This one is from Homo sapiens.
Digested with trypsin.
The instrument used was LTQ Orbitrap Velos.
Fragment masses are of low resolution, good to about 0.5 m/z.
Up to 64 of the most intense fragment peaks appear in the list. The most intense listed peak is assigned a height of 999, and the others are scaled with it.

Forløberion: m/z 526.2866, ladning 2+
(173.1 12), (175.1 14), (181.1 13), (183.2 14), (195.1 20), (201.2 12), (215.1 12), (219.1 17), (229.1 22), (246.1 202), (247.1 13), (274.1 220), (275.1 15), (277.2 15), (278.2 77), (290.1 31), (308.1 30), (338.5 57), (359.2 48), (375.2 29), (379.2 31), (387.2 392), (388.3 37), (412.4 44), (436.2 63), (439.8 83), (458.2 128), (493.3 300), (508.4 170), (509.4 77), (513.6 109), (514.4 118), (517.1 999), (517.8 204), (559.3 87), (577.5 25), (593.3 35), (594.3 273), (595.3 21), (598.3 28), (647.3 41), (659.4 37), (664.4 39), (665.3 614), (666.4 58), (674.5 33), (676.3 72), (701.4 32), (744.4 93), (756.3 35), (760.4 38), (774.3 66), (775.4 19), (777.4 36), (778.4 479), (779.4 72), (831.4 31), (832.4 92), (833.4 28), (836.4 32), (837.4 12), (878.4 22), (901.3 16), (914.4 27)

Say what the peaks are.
{"181.1": "y1 +R[Label:13C(6)]", "278.2": "y2 +P", "379.2": "y3 +T", "436.2": "y4 +G", "493.3": "y5 +G", "594.3": "y6 +T", "665.3": "y7 +A", "778.4": "y8 +I", "274.1": "b2 +C[Carbamidomethyl]L", "387.2": "b3 +I", "458.2": "b4 +A", "559.3": "b5 +T", "774.3": "b8 +GGT", "647.3": "y7-H2O", "760.4": "y8-H2O", "598.3": "b6-H2O", "756.3": "b8-H2O", "246.1": "a2", "359.2": "a3", "517.1": "p-H2O^2+", "388.3": "b3 13C", "595.3": "y6 13C", "666.4": "y7 13C", "775.4": "b8 13C", "779.4": "y8 13C"}

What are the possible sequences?
C[Carbamidomethyl]LIATGGTPR[Label:13C(6)]
Conf.: secure

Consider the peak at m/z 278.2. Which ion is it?
Peak at m/z 278.2, assigned y2: the last 2 residues (PR), charge 1+.

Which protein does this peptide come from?
Apoptosis-inducing factor 1, mitochondrial (AIFM1, O95831), residues 256 to 265.

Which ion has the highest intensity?
It is p-H2O^2+ at m/z 517.1: the whole peptide after loss of water.